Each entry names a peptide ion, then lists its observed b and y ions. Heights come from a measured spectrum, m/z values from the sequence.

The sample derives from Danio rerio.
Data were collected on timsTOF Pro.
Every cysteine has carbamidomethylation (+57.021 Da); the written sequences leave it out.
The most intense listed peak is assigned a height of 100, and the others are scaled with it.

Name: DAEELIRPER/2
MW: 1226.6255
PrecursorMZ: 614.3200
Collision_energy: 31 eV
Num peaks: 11
316.114 37 b3
401.214 100 y3
445.157 45 b4
557.315 59 y4
558.241 85 b5
670.399 13 y5
671.325 8 b6
827.426 29 b7
912.526 18 y7
924.479 18 b8
1053.521 20 b9

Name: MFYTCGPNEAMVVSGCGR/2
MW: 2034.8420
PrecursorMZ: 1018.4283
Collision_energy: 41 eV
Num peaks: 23
232.140 20 y2
279.116 22 b2
392.171 20 y3
442.180 21 b3
449.193 18 y4
536.225 36 y5
543.227 38 b4
635.293 100 y6
703.258 20 b5
734.361 42 y7
760.279 41 b6
865.402 32 y8
936.439 16 y9
1065.482 4 y10
1100.418 7 b9
1171.455 20 b10
1179.525 4 y11
1276.577 10 y12
1302.495 10 b11
1333.599 7 y13
1401.564 3 b12
1493.629 14 y14
1594.677 4 y15

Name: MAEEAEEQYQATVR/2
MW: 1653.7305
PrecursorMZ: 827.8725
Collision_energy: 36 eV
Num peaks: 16
332.127 42 b3
375.235 28 y3
446.272 100 y4
461.170 93 b4
532.207 39 b5
574.331 72 y5
661.250 34 b6
737.394 66 y6
790.292 42 b7
865.453 30 y7
918.351 51 b8
994.495 66 y8
1081.414 18 b9
1123.538 40 y9
1194.575 34 y10
1209.473 33 b10

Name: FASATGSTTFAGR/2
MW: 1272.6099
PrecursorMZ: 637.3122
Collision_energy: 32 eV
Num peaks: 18
219.113 38 b2
232.140 5 y2
303.178 30 y3
306.145 100 b3
377.182 73 b4
450.246 98 y4
478.230 38 b5
535.251 16 b6
551.294 52 y5
622.283 29 b7
652.341 79 y6
723.331 7 b8
739.373 74 y7
796.395 87 y8
897.442 70 y9
968.480 58 y10
1055.512 38 y11
1126.549 7 y12

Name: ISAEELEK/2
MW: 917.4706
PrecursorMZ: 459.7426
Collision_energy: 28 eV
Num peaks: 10
201.123 13 b2
276.155 24 y2
389.239 100 y3
401.203 17 b4
518.282 22 y4
530.246 43 b5
647.325 31 y5
718.362 56 y6
772.372 16 b7
805.394 54 y7

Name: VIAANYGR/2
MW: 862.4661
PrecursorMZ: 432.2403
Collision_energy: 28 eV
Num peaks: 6
284.197 28 b3
395.204 21 y3
509.247 13 y4
580.284 9 y5
651.321 100 y6
764.405 51 y7

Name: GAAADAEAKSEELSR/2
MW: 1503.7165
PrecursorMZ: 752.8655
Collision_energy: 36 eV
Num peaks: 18
271.140 100 b4
375.235 24 y3
386.167 100 b5
457.204 49 b6
504.278 39 y4
586.247 71 b7
633.320 86 y5
657.284 20 b8
720.352 71 y6
785.379 43 b9
848.447 82 y7
872.411 65 b10
919.484 51 y8
1048.527 41 y9
1119.564 67 y10
1234.591 18 y11
1305.628 20 y12
1330.612 18 b14

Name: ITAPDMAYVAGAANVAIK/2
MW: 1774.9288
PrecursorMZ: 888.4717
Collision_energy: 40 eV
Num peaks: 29
215.139 3 b2
260.197 4 y2
286.176 2 b3
331.234 2 y3
383.229 4 b4
430.302 8 y4
498.256 6 b5
544.345 12 y5
615.382 20 y6
629.296 19 b6
686.420 12 y7
700.333 21 b7
743.441 73 y8
814.478 100 y9
863.397 14 b8
913.547 76 y10
962.465 14 b9
1033.502 8 b10
1076.610 47 y11
1090.524 4 b11
1147.647 19 y12
1161.561 2 b12
1232.598 4 b13
1278.688 4 y13
1346.641 1 b14
1393.714 6 y14
1445.709 4 b15
1490.767 2 y15
1561.804 3 y16

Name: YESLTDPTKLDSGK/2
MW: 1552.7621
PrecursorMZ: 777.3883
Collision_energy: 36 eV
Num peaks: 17
291.166 53 y3
293.113 62 b2
380.145 75 b3
406.193 18 y4
493.229 84 b4
519.277 27 y5
594.277 26 b5
647.372 12 y6
709.304 41 b6
748.420 82 y7
845.473 100 y8
907.404 6 b8
960.500 24 y9
1061.547 22 y10
1174.631 17 y11
1261.663 12 y12
1263.610 15 b11

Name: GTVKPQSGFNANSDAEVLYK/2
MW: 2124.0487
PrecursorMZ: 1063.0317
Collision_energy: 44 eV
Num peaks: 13
310.176 57 y2
386.240 82 b4
423.260 22 y3
483.293 60 b5
522.329 91 y4
611.351 14 b6
651.371 35 y5
698.383 55 b7
722.408 23 y6
755.405 37 b8
837.435 49 y7
902.473 57 b9
1109.547 100 y10

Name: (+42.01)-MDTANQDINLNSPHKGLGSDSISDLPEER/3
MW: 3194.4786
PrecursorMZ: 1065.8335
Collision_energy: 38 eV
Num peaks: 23
304.162 41 y2
390.133 96 b3
461.170 39 b4
530.257 90 y4
575.213 92 b5
643.341 71 y5
652.802 43 y12++
703.272 41 b6
801.902 71 y15++
818.299 57 b7
845.400 100 y7
870.432 96 y16++
918.958 69 y17++
946.452 53 b17++
962.474 69 y18++
974.963 92 b18++
1019.495 20 y19++
1045.516 61 y9
1075.992 82 b20++
1247.114 27 y23++
1247.575 55 y11
1368.165 71 y25++
1474.702 22 y14

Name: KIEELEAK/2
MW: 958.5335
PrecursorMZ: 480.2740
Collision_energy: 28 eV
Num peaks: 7
218.150 52 y2
347.193 15 y3
460.277 55 y4
500.271 31 b4
718.362 100 y6
742.398 48 b6
831.446 30 y7

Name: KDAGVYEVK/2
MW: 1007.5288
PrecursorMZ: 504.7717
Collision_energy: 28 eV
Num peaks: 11
246.181 46 y2
372.188 79 b4
375.224 75 y3
471.256 90 b5
538.287 19 y4
634.320 81 b6
694.377 75 y6
763.362 69 b7
765.414 100 y7
862.430 19 b8
880.441 56 y8